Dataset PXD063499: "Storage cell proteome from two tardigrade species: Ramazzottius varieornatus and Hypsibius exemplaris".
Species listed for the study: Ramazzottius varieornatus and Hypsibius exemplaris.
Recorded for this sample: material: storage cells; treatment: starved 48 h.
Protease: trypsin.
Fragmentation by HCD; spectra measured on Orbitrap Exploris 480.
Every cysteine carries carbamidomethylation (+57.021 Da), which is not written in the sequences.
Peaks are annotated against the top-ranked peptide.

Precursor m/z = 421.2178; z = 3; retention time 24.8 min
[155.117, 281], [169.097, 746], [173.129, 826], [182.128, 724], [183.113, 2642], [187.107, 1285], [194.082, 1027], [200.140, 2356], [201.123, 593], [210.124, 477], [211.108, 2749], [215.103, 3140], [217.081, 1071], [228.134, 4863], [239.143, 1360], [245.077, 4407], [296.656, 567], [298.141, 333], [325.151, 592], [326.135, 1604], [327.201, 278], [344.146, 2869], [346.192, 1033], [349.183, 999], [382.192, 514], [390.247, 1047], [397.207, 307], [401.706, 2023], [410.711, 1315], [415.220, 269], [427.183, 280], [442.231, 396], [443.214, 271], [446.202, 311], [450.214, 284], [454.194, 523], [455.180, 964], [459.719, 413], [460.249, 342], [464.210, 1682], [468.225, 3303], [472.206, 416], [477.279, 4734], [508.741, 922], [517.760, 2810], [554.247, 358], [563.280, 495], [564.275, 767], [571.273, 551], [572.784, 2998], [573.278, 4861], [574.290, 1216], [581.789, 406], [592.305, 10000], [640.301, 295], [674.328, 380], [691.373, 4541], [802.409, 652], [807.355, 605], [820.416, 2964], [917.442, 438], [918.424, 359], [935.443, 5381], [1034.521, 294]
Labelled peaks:
390.25 y3+
477.28 y4+
239.14 y4++
592.31 y5+
296.66 y5++
691.37 y6+
346.19 y6++
820.42 y7+
410.71 y7++
935.44 y8+
468.23 y8++
1034.52 y9+
517.76 y9++
581.79 y10++
228.13 b2+
327.20 b3+
442.23 b4+
571.27 b5+
460.25 y4-NH3+
574.29 y5-H2O+
802.41 y7-H2O+
401.71 y7-H2O++
918.42 y8-NH3+
572.78 y10-H2O++
573.28 y10-NH3++
210.12 b2-H2O+
211.11 b2-NH3+
554.25 b5-NH3+
200.14 a2+
187.11 int. VD-CO
215.10 int. VD
217.08 int. DE-CO
245.08 int. DE
326.14 int. VDE-H2O
344.15 int. VDE
443.21 int. VDEV
446.20 int. DSSR
472.21 int. QVDE
Peptide call: VQVDEVDSSRK (confidence 99%)
Molecular formula: C51H88N16O21
Precursor mass error: +0.5 ppm
Cleavages seen: 8 of 10
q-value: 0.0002
Source protein: Lipoprotein (RvY_12766-1, A0A1D1VUA9)
Location: 118-128
Protein's organism: Ramazzottius varieornatus
Observed mass: 1260.632 Da
Order not fixed by the main ion series: S9-K11